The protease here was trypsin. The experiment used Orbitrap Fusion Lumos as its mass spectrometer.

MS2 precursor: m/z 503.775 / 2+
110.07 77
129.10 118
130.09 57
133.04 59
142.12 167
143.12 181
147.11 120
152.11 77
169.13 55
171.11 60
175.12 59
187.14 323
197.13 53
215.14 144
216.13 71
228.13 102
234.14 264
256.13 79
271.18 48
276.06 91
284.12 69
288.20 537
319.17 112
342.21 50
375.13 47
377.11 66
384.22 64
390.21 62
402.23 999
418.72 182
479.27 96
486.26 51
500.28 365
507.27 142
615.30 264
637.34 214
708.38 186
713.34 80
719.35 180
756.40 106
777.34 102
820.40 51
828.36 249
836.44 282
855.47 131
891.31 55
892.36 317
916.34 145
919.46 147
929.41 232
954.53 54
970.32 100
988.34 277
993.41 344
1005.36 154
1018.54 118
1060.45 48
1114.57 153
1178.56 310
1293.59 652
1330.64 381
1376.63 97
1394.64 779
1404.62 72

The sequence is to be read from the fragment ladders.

The precursor appears at m/z 503.775 with charge 2+; its neutral mass is 1005.535 Da.

The y ladder begins at 19.018 (water plus a proton) and is read from the C-terminus:
y1 175.12: +156.10 = R
y2 288.20: +113.08 = L/I
y4 500.28: +212.08 = a mass that would fit D + P
y5 637.34: +137.06 = H
y6 708.38: +71.04 = A
y(n) 836.44: +128.06 = a mass that would fit Q, or A + G
Remainder from the last y ion to MH+: 170.10 = a mass that would fit A + V, or G + L/I

We read the b series from the N-terminus, starting from a proton (1.007):
b2 171.11: +170.10 = a mass that would fit A + V, or G + L/I
b3 228.13: +57.02 = G
b(n) 507.27: +279.14 = a gap, left open
b(n) 719.35: +212.08 = a mass that would fit D + P
From the last b ion up to MH+ less water: 269.18 = a mass that would fit L/I + R

Across the two ladders, b 228.13 to the complement of y 708.38: 71.04 = A

These steps get as far as <170.10>GAAH<212.08>LR, leaving the gaps open. I and L are not distinguished.

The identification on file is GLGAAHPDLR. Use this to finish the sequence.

170.10: GL, 170.106 by calculation
212.08: PD, 212.080 by calculation
Calculated mass 1005.536 Da; observed 1005.535 Da.

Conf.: 99%
Ions assigned:
175.12  y1
288.20  y2
500.28  y4
637.34  y5
319.17  y5 2+
708.38  y6
390.21  y7 2+
836.44  y8
418.72  y8 2+
171.11  b2
228.13  b3
507.27  b6
719.35  b8
271.18  y2-NH3
143.12  a2
479.27  a6
110.07  H immonium